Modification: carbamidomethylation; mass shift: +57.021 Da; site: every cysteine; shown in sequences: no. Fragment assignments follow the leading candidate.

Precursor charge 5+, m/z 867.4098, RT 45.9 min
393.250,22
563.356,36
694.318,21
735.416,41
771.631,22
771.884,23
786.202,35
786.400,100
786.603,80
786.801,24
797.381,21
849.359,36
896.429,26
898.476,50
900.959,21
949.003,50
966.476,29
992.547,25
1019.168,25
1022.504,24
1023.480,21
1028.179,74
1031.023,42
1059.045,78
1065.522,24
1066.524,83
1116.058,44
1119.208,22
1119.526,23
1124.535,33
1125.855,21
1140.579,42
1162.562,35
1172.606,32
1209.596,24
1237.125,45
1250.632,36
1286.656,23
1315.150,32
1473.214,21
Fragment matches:
393.250  y3+
563.356  y5+
735.416  y7+
992.547  y9+
898.476  y16++
949.003  y17++
1059.045  y19++
1140.579  y20++
1250.632  y22++
1315.150  y23++
1028.179  y27+++
1124.535  y29+++
849.359  b8+
Top hit: LCM[+15.9949]GSGLNLCEPNNKEGYYGYTGAFRCLVEKGDVAFVK (90%)
PTMs: oxidation on M3 | Formula: C189H290N50O59S4 | Monoisotopic mass: 4332.0112 Da | Precursor mass error: +0.3 ppm | Matched intensity: 38% | From protein: Serotransferrin (TF, P02787) | Protein positions: 516-553 | Organism: Homo sapiens

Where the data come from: The sample material stems from Homo sapiens. Experimental condition: strain: primary adipose-derived stem cells; medium: StemPro E8 serum- and albumin-free medium; time: 24 h preconditioning; method: nanoUPLC C18 reversed phase, Q Exactive Plus, positive mode, label-free. Digest: trypsin. Frag. method: HCD.